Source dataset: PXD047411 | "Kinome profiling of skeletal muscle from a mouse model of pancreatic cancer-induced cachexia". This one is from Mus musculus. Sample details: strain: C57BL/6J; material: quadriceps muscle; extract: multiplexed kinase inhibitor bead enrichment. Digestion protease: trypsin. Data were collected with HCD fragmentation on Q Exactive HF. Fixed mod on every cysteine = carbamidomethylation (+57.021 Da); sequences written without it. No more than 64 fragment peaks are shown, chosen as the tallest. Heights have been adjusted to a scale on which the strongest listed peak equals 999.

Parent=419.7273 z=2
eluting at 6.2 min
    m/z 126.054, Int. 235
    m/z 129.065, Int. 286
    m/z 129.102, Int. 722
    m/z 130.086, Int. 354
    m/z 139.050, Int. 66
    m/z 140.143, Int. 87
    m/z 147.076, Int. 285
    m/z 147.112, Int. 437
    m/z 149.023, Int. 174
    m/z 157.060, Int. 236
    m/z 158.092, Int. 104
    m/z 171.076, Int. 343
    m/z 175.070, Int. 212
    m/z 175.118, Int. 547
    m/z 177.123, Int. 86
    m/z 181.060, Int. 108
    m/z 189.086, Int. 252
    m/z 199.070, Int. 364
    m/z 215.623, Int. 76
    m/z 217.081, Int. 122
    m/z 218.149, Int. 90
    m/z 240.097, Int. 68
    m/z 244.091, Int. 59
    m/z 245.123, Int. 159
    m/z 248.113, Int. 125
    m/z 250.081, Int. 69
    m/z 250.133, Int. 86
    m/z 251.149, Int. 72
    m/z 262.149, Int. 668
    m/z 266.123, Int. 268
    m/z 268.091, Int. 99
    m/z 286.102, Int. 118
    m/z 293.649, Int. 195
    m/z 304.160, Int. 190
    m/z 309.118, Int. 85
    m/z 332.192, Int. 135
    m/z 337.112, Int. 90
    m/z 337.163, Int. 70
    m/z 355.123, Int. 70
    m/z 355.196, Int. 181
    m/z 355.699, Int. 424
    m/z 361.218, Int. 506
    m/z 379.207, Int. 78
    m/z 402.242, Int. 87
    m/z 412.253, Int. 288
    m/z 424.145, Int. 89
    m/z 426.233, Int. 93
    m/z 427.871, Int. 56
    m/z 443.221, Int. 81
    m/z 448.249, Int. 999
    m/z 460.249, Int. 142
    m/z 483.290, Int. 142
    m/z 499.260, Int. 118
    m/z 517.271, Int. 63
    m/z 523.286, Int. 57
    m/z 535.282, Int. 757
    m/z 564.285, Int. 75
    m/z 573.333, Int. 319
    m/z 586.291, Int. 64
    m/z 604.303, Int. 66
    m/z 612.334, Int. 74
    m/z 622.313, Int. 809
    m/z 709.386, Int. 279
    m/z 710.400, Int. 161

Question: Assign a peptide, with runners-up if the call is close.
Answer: QHLPSTR (secure, 98%)

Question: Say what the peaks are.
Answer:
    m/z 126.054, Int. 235 n/a
    m/z 129.065, Int. 286 n/a
    m/z 129.102, Int. 722 n/a
    m/z 130.086, Int. 354 n/a
    m/z 139.050, Int. 66 n/a
    m/z 140.143, Int. 87 n/a
    m/z 147.076, Int. 285 n/a
    m/z 147.112, Int. 437 n/a
    m/z 149.023, Int. 174 n/a
    m/z 157.060, Int. 236 n/a
    m/z 158.092, Int. 104 y1-NH3
    m/z 171.076, Int. 343 n/a
    m/z 175.070, Int. 212 n/a
    m/z 175.118, Int. 547 y1
    m/z 177.123, Int. 86 n/a
    m/z 181.060, Int. 108 n/a
    m/z 189.086, Int. 252 n/a
    m/z 199.070, Int. 364 n/a
    m/z 215.623, Int. 76 n/a
    m/z 217.081, Int. 122 n/a
    m/z 218.149, Int. 90 n/a
    m/z 240.097, Int. 68 n/a
    m/z 244.091, Int. 59 n/a
    m/z 245.123, Int. 159 n/a
    m/z 248.113, Int. 125 b2-H2O
    m/z 250.081, Int. 69 n/a
    m/z 250.133, Int. 86 n/a
    m/z 251.149, Int. 72 n/a
    m/z 262.149, Int. 668 n/a
    m/z 266.123, Int. 268 b2
    m/z 268.091, Int. 99 n/a
    m/z 286.102, Int. 118 n/a
    m/z 293.649, Int. 195 n/a
    m/z 304.160, Int. 190 n/a
    m/z 309.118, Int. 85 n/a
    m/z 332.192, Int. 135 n/a
    m/z 337.112, Int. 90 n/a
    m/z 337.163, Int. 70 n/a
    m/z 355.123, Int. 70 n/a
    m/z 355.196, Int. 181 n/a
    m/z 355.699, Int. 424 y6(2+)
    m/z 361.218, Int. 506 n/a
    m/z 379.207, Int. 78 b3
    m/z 402.242, Int. 87 n/a
    m/z 412.253, Int. 288 n/a
    m/z 424.145, Int. 89 n/a
    m/z 426.233, Int. 93 n/a
    m/z 427.871, Int. 56 n/a
    m/z 443.221, Int. 81 y4-NH3
    m/z 448.249, Int. 999 n/a
    m/z 460.249, Int. 142 y4
    m/z 483.290, Int. 142 n/a
    m/z 499.260, Int. 118 n/a
    m/z 517.271, Int. 63 n/a
    m/z 523.286, Int. 57 n/a
    m/z 535.282, Int. 757 n/a
    m/z 564.285, Int. 75 n/a
    m/z 573.333, Int. 319 y5
    m/z 586.291, Int. 64 n/a
    m/z 604.303, Int. 66 n/a
    m/z 612.334, Int. 74 n/a
    m/z 622.313, Int. 809 n/a
    m/z 709.386, Int. 279 n/a
    m/z 710.400, Int. 161 n/a
Looks chimeric with: ESSSSVSR/2 at m/z 419.70, with b2 217.08, y2 262.15, y3 361.22, y4 448.25, y5 535.28, y6 622.31